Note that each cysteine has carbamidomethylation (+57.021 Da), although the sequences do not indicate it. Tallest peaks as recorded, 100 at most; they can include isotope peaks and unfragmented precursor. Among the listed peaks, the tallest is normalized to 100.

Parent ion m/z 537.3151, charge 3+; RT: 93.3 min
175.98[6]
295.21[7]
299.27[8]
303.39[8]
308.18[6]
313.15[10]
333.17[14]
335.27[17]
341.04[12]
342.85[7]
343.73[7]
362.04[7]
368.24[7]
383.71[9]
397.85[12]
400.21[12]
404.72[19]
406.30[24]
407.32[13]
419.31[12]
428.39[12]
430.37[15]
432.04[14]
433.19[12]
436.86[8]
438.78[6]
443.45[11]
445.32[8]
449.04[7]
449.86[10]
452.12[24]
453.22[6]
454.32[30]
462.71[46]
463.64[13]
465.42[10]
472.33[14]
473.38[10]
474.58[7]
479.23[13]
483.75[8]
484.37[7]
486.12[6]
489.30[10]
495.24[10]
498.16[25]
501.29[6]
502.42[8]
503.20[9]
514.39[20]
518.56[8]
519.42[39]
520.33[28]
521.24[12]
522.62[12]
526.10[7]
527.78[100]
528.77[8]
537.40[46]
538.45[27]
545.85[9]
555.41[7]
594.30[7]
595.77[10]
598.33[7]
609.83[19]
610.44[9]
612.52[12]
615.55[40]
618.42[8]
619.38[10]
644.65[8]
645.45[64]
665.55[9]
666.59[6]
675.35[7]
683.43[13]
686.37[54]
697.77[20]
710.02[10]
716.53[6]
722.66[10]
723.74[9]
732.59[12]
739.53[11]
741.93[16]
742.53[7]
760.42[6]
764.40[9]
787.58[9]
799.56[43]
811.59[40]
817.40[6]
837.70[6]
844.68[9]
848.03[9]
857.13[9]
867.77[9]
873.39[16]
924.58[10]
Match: KGPEVTAQLANAVLAK
Chance of being right: 0.99
Competing matches: nothing close
Mods: none
Calculated mass: 1608.9199 Da
Mass error: +2.2 ppm
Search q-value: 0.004
Protein: Syntaxin-binding protein 2 (STXBP2, Q28288)
Residues: 193-208
Precursor neutral mass: 1608.923 Da
Peaks accounted for: b(8)++ = 406.30 | y(4) = 430.37 | b(9)++ = 462.71 | y(5)-NH3 = 484.37 | y(5) = 501.29 | b(11)++ = 555.41 | b(6)-H2O = 594.30 | b(6) = 612.52 | y(6) = 615.55 | b(7) = 683.43 | y(7) = 686.37 | b(15)++ or y(15)-H2O++ = 732.59 | y(8) = 799.56 | b(8) = 811.59 | b(9) = 924.58

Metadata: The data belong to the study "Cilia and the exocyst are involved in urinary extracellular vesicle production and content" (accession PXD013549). The sample comes from Canis lupus familiaris. Conditions of this sample: strain: MDCK; material: extracellular vesicles from conditioned medium; medium: MEM with 5% exosome-depleted FBS; extract: ultracentrifugation pellet, tryptic digest. Protease for the digest: trypsin. Data were collected on LTQ Orbitrap Elite. The fragment scans are low resolution (about ±0.5 m/z).